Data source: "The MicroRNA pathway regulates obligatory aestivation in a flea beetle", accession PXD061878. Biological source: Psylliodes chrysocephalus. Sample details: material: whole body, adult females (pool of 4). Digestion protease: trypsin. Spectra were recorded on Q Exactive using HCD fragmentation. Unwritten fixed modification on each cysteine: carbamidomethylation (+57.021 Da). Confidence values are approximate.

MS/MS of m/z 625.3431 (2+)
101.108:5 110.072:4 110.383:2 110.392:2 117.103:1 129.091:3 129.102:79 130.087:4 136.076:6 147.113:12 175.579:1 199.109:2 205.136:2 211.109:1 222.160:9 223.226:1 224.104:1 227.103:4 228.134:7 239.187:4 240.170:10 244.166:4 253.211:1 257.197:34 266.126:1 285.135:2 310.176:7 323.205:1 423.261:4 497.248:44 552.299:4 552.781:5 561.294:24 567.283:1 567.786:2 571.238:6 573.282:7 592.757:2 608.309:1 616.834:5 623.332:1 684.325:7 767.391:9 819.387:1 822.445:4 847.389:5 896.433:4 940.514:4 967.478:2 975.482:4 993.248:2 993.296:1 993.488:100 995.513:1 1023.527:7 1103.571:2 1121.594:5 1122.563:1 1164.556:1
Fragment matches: 101.108 is a1+; 129.102 is y1-H2O+; 130.087 is y1-NH3+; 136.076 is immonium Y; 147.113 is y1+; 199.109 is internal PE-CO; 227.103 is internal PE; 239.187 is b2-H2O+; 240.170 is b2-NH3+; 257.197 is b2+; 310.176 is y2+; 423.261 is y3+; 497.248 is y9++; 552.299 is y4+; 552.781 is y10-NH3++; 561.294 is y10++; 571.238 is internal PEGSAE; 616.834 is precursor-NH3++; 623.332 is y5+; 767.391 is y7+; 896.433 is y8+; 940.514 is b9+; 975.482 is y9-H2O+; 993.488 is y9+; 1103.571 is b10+; 1121.594 is y10+
Candidates:
- KKPEGSAELYK | high
PTMs: none | Theoretical neutral mass: 1248.6714 Da | Bond coverage: 9 of 10 | From protein: Apolipophorin (PSYICH_LOCUS3168, A0A9P0CET2) | Location: 3257-3267 | Stretches of unproven order: G5-S6